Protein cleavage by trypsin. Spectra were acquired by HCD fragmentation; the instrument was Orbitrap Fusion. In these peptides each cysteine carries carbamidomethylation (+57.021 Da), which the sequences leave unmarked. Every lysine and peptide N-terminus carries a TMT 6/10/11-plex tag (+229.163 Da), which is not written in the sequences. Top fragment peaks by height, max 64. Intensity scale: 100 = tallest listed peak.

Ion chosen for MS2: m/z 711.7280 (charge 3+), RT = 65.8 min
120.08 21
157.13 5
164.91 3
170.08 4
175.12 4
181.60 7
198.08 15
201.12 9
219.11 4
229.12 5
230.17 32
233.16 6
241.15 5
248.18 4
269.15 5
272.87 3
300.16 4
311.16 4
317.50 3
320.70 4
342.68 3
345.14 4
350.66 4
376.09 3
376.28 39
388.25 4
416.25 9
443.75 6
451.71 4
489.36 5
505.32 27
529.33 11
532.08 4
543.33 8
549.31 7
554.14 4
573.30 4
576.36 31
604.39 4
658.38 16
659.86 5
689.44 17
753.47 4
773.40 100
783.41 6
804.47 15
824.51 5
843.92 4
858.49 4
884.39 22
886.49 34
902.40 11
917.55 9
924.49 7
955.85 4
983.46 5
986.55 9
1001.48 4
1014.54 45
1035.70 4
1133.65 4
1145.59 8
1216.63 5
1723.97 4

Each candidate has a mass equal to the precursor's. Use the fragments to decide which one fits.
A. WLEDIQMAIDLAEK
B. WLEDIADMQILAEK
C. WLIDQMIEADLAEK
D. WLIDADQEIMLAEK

WLEDIQMAIDLAEK, choice A.

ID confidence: 99%
Fragment ions: internal DI-CO 201.12; internal DI 229.12; cleaved tag 230.17; internal AID 300.16; y1+ 376.28; a1+ 388.25; b1+ 416.25; y2+ 505.32; b2+ 529.33; y3+ 576.36; b3+ 658.38; y4+ 689.44; b4+ 773.40; y5+ 804.47; a5+ 858.49; b5+ 886.49; y6+ 917.55; a6+ 986.55; b6+ 1014.54; b7+ 1145.59; b8+ 1216.63